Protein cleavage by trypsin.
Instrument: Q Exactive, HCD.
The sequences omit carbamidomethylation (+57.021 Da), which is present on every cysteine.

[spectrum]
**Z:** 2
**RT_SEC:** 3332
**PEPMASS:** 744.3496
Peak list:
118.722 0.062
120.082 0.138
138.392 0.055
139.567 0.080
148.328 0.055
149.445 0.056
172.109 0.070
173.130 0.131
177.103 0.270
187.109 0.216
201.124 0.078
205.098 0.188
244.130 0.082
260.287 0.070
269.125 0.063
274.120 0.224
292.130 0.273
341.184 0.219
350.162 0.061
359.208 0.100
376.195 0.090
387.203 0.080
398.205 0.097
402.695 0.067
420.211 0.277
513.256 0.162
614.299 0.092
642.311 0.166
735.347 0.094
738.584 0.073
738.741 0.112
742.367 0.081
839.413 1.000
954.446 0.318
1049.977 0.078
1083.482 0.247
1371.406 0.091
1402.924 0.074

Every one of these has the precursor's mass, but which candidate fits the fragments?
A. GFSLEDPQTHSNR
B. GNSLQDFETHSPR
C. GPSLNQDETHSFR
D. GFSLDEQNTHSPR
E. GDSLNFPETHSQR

A. Matched b and y ions stand at 11 for A, 1 for B, 0 for C, 7 for D and 0 for E.

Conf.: very strong
Peaks accounted for: 120.082 -> immonium F; 173.130 -> internal SL-CO; 177.103 -> a2; 201.124 -> internal SL; 205.098 -> b2; 274.120 -> b3-H2O; 292.130 -> b3; 376.195 -> y3; 387.203 -> b4-H2O; 420.211 -> y7++; 513.256 -> y4; 614.299 -> y5; 642.311 -> y11++; 735.347 -> precursor-H2O++; 742.367 -> y6; 839.413 -> y7; 954.446 -> y8; 1083.482 -> y9